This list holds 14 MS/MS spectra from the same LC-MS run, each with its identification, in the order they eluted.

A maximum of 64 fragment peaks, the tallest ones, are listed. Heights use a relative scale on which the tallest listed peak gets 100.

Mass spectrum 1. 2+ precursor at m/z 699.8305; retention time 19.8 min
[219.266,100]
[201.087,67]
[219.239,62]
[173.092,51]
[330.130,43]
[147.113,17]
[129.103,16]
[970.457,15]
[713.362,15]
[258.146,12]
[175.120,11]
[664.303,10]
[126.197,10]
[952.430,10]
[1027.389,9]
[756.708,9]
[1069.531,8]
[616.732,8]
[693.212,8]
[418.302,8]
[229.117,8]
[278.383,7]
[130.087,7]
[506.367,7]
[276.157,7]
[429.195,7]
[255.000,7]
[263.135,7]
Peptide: AEEVEQHNSVEK, secure, 99%
Explained intensity: 54%; Protein's organism: Drosophila melanogaster
Explained peaks:
147.113 → y1
276.157 → y2
713.362 → y6
970.457 → y8
1069.531 → y9
664.303 → y11^2
201.087 → b2
330.130 → b3
429.195 → b4
129.103 → y1-H2O
130.087 → y1-NH3
258.146 → y2-H2O
952.430 → y8-H2O
173.092 → a2
229.117 → EV internal

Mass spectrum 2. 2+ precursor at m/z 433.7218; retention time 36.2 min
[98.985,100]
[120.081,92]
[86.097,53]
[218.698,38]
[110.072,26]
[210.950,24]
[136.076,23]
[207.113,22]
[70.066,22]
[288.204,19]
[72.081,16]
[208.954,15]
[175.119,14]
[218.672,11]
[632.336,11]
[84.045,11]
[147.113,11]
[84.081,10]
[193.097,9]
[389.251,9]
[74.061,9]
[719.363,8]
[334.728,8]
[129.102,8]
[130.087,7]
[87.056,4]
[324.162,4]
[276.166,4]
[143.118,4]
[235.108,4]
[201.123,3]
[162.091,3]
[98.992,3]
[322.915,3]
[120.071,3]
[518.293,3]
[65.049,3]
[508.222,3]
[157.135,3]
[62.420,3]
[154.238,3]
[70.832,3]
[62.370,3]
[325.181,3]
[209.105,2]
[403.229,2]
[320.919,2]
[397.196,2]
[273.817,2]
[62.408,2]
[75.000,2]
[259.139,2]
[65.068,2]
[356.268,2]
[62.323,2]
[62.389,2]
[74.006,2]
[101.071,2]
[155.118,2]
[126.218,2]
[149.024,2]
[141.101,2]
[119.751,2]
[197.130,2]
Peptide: FSNELTR, secure, 99%
Explained intensity: 36%; Protein's organism: Drosophila melanogaster
Explained peaks:
175.119 → y1
276.166 → y2
389.251 → y3
518.293 → y4
632.336 → y5
719.363 → y6
235.108 → b2
259.139 → y2-NH3
207.113 → a2
74.061 → T immonium
84.045 → E-H2O immonium
86.097 → L/I immonium
87.056 → N immonium
120.081 → F immonium

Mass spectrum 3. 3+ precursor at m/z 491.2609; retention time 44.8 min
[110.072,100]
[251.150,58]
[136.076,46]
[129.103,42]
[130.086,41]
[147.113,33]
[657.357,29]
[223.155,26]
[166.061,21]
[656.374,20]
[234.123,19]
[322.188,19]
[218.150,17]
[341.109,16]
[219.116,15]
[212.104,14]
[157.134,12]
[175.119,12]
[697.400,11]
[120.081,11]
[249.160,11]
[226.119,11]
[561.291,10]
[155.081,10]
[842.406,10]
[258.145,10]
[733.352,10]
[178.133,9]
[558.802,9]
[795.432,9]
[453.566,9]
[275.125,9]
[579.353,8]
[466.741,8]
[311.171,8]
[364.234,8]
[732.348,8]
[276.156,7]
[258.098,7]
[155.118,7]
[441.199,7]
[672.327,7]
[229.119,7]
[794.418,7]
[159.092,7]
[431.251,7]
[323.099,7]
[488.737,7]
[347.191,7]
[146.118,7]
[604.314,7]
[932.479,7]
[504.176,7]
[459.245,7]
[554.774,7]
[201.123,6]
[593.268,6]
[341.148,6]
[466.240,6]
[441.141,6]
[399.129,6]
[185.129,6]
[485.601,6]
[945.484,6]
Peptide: LHIYNDHTFIAK, secure, 99%
Explained intensity: 49%
Explained peaks:
147.113 → y1
218.150 → y2
579.353 → y5
945.484 → y8
554.774 → y9^2
453.566 → y11^3
251.150 → b2
364.234 → b3
129.103 → y1-H2O
130.086 → y1-NH3
201.123 → y2-NH3
488.737 → b8-H2O^2
223.155 → a2
157.134 → IA-CO internal
185.129 → IA internal
110.072 → H immonium
120.081 → F immonium
136.076 → Y immonium

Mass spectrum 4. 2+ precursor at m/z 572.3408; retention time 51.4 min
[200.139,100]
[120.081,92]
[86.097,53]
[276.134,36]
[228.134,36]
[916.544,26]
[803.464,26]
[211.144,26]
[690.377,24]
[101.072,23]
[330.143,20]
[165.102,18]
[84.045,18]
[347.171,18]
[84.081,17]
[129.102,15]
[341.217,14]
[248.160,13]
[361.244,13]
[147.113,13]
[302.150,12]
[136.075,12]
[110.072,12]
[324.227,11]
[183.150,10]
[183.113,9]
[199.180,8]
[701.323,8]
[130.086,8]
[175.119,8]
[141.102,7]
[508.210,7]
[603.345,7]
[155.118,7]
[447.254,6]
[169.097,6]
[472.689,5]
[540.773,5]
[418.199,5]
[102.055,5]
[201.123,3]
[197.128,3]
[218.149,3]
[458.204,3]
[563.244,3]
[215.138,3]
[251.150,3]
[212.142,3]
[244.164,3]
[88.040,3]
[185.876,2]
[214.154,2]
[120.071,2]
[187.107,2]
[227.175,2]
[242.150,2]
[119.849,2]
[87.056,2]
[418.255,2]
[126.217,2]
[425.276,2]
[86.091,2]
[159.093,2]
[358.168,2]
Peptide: NIILSGVNSVK, secure, 99%
Explained intensity: 43%
Explained peaks:
147.113 → y1
447.254 → y4
603.345 → y6
690.377 → y7
803.464 → y8
916.544 → y9
228.134 → b2
341.217 → b3
129.102 → y1-H2O
130.086 → y1-NH3
87.056 → a1
200.139 → a2
84.081 → K-NH3 immonium
86.097 → L/I immonium

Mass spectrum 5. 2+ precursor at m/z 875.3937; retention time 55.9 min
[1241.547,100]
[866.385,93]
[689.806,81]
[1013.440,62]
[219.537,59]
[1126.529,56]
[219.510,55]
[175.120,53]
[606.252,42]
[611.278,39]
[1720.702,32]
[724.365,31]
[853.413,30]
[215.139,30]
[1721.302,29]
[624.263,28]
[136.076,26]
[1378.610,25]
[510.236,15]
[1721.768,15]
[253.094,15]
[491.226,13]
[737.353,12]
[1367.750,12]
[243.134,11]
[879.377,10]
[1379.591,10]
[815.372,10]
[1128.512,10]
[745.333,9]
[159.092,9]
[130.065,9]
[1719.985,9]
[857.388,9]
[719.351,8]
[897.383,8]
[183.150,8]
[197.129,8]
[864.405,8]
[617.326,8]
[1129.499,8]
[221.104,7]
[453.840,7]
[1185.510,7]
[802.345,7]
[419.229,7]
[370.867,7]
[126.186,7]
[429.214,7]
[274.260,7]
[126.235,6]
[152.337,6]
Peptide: ELEHDLC[Carbamidomethyl]EITGYDR, secure, 99%
Explained intensity: 68%; Protein's organism: Drosophila melanogaster
Explained peaks:
175.120 → y1
510.236 → y4
611.278 → y5
724.365 → y6
853.413 → y7
1013.440 → y8
1126.529 → y9
1241.547 → y10
1378.610 → y11
689.806 → y11^2
243.134 → b2
624.263 → b5
737.353 → b6
897.383 → b7
745.333 → y12-H2O^2
802.345 → y13-NH3^2
491.226 → b4-H2O
606.252 → b5-H2O
879.377 → b7-H2O
215.139 → a2
866.385 → p-H2O^2
253.094 → HD internal
136.076 → Y immonium

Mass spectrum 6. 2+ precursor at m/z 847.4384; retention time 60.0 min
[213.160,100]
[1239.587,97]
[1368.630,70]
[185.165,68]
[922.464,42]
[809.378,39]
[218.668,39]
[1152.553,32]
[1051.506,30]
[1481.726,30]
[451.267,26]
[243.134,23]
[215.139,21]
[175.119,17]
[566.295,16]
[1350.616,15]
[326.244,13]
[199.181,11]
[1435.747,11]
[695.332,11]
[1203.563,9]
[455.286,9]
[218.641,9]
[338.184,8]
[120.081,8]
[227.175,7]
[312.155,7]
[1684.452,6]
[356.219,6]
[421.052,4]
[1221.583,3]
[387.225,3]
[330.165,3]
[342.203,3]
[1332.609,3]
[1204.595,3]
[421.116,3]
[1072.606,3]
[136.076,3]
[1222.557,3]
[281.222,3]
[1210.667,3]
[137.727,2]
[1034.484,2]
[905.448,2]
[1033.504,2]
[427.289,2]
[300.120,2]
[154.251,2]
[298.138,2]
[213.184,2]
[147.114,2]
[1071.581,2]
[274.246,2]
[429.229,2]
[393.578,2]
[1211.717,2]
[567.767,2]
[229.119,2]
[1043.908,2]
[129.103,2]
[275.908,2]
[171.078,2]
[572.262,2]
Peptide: VLIESTELNEDLYR, secure, 99%
Explained intensity: 83%; Protein's organism: Drosophila melanogaster
Explained peaks:
175.119 → y1
338.184 → y2
451.267 → y3
566.295 → y4
695.332 → y5
809.378 → y6
922.464 → y7
1051.506 → y8
1152.553 → y9
1239.587 → y10
1368.630 → y11
1481.726 → y12
213.160 → b2
326.244 → b3
455.286 → b4
1033.504 → y8-H2O
1034.484 → y8-NH3
1221.583 → y10-H2O
1222.557 → y10-NH3
1350.616 → y11-H2O
185.165 → a2
427.289 → a4
199.181 → LI-CO internal
215.139 → IE-CO internal
227.175 → LI internal
229.119 → DL internal
243.134 → IE internal
312.155 → IES-H2O internal
330.165 → IES internal
356.219 → LIE internal
136.076 → Y immonium

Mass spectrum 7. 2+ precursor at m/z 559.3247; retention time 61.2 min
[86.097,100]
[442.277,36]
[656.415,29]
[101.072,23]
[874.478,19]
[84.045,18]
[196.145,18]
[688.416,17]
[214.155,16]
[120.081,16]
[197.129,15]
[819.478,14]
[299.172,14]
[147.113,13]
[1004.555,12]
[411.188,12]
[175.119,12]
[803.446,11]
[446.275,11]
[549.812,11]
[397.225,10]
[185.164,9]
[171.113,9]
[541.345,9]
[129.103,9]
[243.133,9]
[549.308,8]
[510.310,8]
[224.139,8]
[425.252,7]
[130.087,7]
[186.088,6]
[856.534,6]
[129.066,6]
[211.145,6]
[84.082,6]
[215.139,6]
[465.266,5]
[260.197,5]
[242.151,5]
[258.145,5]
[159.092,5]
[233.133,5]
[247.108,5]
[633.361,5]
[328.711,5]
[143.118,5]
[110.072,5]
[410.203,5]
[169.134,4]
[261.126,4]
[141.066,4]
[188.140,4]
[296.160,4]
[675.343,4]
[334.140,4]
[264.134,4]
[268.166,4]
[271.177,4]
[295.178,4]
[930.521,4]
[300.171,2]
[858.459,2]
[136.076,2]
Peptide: IGQYPLWLK, secure, 99%
Explained intensity: 48%; Protein's organism: Drosophila melanogaster
Explained peaks:
147.113 → y1
260.197 → y2
446.275 → y3
656.415 → y5
328.711 → y5^2
819.478 → y6
1004.555 → y8
171.113 → b2
299.172 → b3
858.459 → b7
129.103 → y1-H2O
130.087 → y1-NH3
930.521 → y7-NH3
143.118 → a2
271.177 → a3
397.225 → PLW internal
510.310 → PLWL internal
84.045 → Q-NH3 immonium
84.082 → K-NH3 immonium
86.097 → L/I immonium
101.072 → Q immonium
136.076 → Y immonium
159.092 → W immonium

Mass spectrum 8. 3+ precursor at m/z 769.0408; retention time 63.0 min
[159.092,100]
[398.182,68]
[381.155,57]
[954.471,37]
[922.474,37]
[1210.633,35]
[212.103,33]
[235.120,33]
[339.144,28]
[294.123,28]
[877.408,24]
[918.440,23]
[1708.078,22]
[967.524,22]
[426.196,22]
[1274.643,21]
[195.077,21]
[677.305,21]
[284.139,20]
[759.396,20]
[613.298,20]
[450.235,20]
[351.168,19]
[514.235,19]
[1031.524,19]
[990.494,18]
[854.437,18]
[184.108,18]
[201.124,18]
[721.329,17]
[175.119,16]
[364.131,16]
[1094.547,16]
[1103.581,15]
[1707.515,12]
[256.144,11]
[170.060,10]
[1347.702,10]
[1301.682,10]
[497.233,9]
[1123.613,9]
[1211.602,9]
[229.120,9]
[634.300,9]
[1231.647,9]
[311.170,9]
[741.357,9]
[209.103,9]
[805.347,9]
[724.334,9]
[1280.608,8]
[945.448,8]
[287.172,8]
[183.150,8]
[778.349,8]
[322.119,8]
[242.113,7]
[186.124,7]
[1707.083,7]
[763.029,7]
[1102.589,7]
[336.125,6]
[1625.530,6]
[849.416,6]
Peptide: NPWPNVDAHSGVLLQYYGM[Oxidation]K, probable, 90%
Explained intensity: 60%
Explained peaks:
351.168 → y3
514.235 → y4
677.305 → y5
805.347 → y6
918.440 → y7
1031.524 → y8
1274.643 → y11
954.471 → y17^2
212.103 → b2
398.182 → b3
287.172 → y3-CH4SO
450.235 → y4-CH4SO
613.298 → y5-CH4SO
741.357 → y6-CH4SO
854.437 → y7-CH4SO
967.524 → y8-CH4SO
1123.613 → y10-CH4SO
1347.702 → y12-CH4SO
922.474 → y17-CH4SO^2
195.077 → b2-NH3
381.155 → b3-NH3
184.108 → a2
763.029 → p-H2O^3
209.103 → AH internal
256.144 → PW-CO internal
284.139 → PW internal
311.170 → PNV internal
426.196 → PNVD internal
497.233 → PNVDA internal
159.092 → W immonium

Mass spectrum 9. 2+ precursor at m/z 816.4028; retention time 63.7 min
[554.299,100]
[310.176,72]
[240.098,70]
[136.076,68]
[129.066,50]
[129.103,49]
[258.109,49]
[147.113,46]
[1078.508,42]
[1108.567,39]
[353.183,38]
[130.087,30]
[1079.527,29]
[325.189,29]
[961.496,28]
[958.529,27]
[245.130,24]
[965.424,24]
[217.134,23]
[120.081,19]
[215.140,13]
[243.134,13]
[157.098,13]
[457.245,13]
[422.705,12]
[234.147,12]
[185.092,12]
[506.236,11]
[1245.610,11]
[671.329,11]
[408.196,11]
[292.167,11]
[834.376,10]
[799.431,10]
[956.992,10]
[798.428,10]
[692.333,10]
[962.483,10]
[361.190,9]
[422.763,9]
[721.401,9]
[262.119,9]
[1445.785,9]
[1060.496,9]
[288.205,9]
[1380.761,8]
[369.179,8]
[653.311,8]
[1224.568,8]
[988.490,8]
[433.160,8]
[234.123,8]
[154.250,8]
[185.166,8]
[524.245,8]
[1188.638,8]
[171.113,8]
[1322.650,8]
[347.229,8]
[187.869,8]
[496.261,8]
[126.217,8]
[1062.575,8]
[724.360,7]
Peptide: SPTTHFYMLPFYK, secure, 99%
Explained intensity: 55%; Protein's organism: Drosophila melanogaster
Explained peaks:
147.113 → y1
310.176 → y2
457.245 → y3
554.299 → y4
798.428 → y6
961.496 → y7
1108.567 → y8
1245.610 → y9
724.360 → y11^2
185.092 → b2
524.245 → b5
834.376 → b7
965.424 → b8
1078.508 → b9
1322.650 → b11
129.103 → y1-H2O
130.087 → y1-NH3
292.167 → y2-H2O
369.179 → b4-H2O
506.236 → b5-H2O
653.311 → b6-H2O
1060.496 → b9-H2O
157.098 → a2
245.130 → ML internal
408.196 → YML internal
120.081 → F immonium
136.076 → Y immonium
799.431 → y6 13C

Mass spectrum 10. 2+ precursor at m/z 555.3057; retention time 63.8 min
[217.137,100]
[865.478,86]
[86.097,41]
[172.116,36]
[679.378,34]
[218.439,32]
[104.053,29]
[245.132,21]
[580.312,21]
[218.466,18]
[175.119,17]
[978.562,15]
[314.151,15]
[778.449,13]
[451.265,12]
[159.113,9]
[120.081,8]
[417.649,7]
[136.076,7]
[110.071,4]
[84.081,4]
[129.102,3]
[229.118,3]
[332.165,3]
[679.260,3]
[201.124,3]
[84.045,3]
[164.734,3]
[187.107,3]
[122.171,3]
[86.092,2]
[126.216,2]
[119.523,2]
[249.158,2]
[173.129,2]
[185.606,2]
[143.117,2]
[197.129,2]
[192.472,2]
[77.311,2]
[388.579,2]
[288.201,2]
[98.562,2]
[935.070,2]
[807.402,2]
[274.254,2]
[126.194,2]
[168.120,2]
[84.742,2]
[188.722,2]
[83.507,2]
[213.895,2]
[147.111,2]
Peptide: MLSVVEYLR, secure, 99%
Explained intensity: 73%; Protein's organism: Drosophila melanogaster
Explained peaks:
175.119 → y1
288.201 → y2
451.265 → y3
580.312 → y4
679.378 → y5
778.449 → y6
865.478 → y7
978.562 → y8
245.132 → b2
332.165 → b3
314.151 → b3-H2O
217.137 → a2
159.113 → SV-CO internal
173.129 → LS-CO internal
187.107 → SV internal
201.124 → LS internal
229.118 → VE internal
84.045 → E-H2O immonium
86.097 → L/I immonium
104.053 → M immonium
136.076 → Y immonium

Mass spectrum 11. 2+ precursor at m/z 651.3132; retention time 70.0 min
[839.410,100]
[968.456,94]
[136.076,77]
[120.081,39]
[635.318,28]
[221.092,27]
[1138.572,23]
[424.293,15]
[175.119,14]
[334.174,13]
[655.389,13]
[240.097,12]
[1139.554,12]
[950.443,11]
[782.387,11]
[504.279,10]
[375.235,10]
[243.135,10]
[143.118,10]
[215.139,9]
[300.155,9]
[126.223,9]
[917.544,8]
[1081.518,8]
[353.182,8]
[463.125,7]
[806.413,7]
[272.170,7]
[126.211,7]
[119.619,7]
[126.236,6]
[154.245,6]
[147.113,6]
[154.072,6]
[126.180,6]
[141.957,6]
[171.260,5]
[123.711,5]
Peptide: YGIEGFMESLR, secure, 99%
Explained intensity: 70%; Protein's organism: Drosophila melanogaster
Explained peaks:
175.119 → y1
375.235 → y3
504.279 → y4
635.318 → y5
782.387 → y6
839.410 → y7
968.456 → y8
221.092 → b2
334.174 → b3
950.443 → y8-H2O
215.139 → IE-CO internal
243.135 → IE internal
300.155 → GIE internal
120.081 → F immonium
136.076 → Y immonium

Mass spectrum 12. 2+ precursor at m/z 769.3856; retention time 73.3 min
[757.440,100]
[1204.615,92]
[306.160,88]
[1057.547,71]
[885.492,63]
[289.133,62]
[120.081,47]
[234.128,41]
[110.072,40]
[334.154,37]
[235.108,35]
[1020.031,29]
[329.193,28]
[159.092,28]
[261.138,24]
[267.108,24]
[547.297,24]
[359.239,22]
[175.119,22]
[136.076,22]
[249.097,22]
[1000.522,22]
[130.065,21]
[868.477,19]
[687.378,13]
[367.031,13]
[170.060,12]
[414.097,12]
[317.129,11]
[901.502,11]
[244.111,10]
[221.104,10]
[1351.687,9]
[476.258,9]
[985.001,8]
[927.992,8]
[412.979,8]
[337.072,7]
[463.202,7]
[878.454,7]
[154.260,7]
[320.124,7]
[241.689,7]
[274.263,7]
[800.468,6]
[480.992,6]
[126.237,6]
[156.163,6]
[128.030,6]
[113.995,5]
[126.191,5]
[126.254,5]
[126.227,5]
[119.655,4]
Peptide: WFFGDQPIAFGPR, secure, 99%
Explained intensity: 55%; Protein's organism: Drosophila melanogaster
Explained peaks:
175.119 → y1
329.193 → y3
476.258 → y4
547.297 → y5
757.440 → y7
885.492 → y8
1000.522 → y9
1057.547 → y10
1204.615 → y11
1351.687 → y12
334.154 → b2
868.477 → y8-NH3
306.160 → a2
320.124 → FGD internal
120.081 → F immonium
159.092 → W immonium

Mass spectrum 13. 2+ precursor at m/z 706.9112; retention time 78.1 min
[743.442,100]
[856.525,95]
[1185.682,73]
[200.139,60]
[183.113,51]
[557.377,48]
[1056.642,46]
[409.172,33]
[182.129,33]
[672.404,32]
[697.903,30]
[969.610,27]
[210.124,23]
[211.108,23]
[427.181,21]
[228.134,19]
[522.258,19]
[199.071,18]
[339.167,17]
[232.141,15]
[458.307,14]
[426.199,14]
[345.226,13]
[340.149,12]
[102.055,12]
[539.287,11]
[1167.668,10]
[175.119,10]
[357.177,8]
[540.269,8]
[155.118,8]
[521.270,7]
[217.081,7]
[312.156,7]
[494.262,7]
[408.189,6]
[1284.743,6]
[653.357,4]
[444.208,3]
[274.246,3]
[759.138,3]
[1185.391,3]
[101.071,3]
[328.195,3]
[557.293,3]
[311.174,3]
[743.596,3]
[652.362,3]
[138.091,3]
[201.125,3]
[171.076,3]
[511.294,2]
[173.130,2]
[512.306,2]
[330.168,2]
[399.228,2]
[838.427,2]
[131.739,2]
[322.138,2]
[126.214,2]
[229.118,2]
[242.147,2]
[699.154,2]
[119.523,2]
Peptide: QVESLIADVLLGR, secure, 99%
Explained intensity: 85%; Protein's organism: Drosophila melanogaster
Explained peaks:
175.119 → y1
232.141 → y2
345.226 → y3
458.307 → y4
557.377 → y5
672.404 → y6
743.442 → y7
856.525 → y8
969.610 → y9
1056.642 → y10
1185.682 → y11
1284.743 → y12
228.134 → b2
357.177 → b3
444.208 → b4
557.293 → b5
328.195 → y3-NH3
1167.668 → y11-H2O
210.124 → b2-H2O
211.108 → b2-NH3
339.167 → b3-H2O
340.149 → b3-NH3
426.199 → b4-H2O
427.181 → b4-NH3
539.287 → b5-H2O
540.269 → b5-NH3
652.362 → b6-H2O
653.357 → b6-NH3
838.427 → b8-H2O
101.071 → a1
200.139 → a2
697.903 → p-H2O^2
173.130 → SL-CO internal
183.113 → SL-H2O internal
199.071 → ES-H2O internal
201.125 → SL internal
217.081 → ES internal
229.118 → VE internal
312.156 → ESL-H2O internal
330.168 → ESL internal
102.055 → E immonium

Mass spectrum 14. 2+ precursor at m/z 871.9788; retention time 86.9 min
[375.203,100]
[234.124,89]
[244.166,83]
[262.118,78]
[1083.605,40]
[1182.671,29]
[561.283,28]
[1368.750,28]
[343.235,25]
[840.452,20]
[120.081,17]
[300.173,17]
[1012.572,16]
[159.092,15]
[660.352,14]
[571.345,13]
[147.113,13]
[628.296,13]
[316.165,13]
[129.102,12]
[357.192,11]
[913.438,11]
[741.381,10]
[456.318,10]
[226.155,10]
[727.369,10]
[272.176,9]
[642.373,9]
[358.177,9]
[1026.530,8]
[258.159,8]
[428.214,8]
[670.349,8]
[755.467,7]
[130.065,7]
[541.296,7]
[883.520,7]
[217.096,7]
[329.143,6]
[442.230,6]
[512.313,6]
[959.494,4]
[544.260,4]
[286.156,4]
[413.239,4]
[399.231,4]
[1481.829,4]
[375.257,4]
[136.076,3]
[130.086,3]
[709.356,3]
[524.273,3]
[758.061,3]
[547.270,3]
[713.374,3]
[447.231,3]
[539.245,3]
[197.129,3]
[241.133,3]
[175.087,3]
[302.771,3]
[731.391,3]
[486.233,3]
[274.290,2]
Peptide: NFIWVAEQLADIVPK, secure, 99%
Explained intensity: 81%; Protein's organism: Drosophila melanogaster
Explained peaks:
147.113 → y1
244.166 → y2
343.235 → y3
456.318 → y4
571.345 → y5
755.467 → y7
883.520 → y8
1012.572 → y9
1083.605 → y10
1182.671 → y11
1368.750 → y12
1481.829 → y13
262.118 → b2
375.203 → b3
561.283 → b4
660.352 → b5
731.391 → b6
129.102 → y1-H2O
130.086 → y1-NH3
226.155 → y2-H2O
357.192 → b3-H2O
358.177 → b3-NH3
544.260 → b4-NH3
713.374 → b6-H2O
234.124 → a2
197.129 → VP internal
258.159 → WV-CO internal
272.176 → IW-CO internal
286.156 → WV internal
300.173 → IW internal
329.143 → AEQ internal
413.239 → LADI internal
428.214 → VAEQ internal
442.230 → AEQL internal
486.233 → WVAE internal
120.081 → F immonium
159.092 → W immonium

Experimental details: The origin of the sample is Drosophila melanogaster. Experimental condition: material: flight muscle. Digestion enzyme: trypsin. Acquisition details: instrument Q Exactive HF, fragmentation HCD.